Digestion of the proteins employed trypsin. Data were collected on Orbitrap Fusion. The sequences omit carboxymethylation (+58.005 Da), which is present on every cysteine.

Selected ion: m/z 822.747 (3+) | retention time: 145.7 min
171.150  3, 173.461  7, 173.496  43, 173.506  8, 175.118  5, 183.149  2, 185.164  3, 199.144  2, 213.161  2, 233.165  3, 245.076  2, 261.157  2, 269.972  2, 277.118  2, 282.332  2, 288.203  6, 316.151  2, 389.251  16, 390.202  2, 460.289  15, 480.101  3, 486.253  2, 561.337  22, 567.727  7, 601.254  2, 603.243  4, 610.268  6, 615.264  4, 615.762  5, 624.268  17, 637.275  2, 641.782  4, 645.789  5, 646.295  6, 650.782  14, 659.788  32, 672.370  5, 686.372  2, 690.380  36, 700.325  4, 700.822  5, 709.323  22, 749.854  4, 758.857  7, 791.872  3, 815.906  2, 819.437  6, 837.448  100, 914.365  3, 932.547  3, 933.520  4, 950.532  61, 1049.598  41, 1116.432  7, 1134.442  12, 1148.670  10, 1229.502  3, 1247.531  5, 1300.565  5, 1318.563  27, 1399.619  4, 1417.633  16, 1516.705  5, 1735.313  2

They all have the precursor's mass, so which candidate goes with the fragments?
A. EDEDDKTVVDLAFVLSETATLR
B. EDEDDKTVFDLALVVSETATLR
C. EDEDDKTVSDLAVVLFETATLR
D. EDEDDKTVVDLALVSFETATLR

C, which is EDEDDKTVSDLAVVLFETATLR. The number of matched b and y ions is 7 for A, 7 for B, 21 for C and 8 for D.

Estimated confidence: almost certain
Fragment annotation: 175.118 = y1, 288.203 = y2, 389.251 = y3, 460.289 = y4, 561.337 = y5, 690.380 = y6, 837.448 = y7, 950.532 = y8, 1049.598 = y9, 1148.670 = y10, 245.076 = b2, 1134.442 = b10, 567.727 = b10^2, 1247.531 = b11, 624.268 = b11^2, 1318.563 = b12, 659.788 = b12^2, 1417.633 = b13, 709.323 = b13^2, 1516.705 = b14, 758.857 = b14^2, 672.370 = y6-18, 819.437 = y7-18, 1116.432 = b10-18, 615.264 = b11-18^2, 1300.565 = b12-18, 650.782 = b12-18^2, 1399.619 = b13-18, 749.854 = b14-18^2, 171.150 = int. VV-28, 185.164 = int. VL-28, 199.144 = int. VV, 213.161 = int. VL, 277.118 = int. FE, 316.151 = int. SDL, 390.202 = int. LFE, 615.762 = b11-18^2+i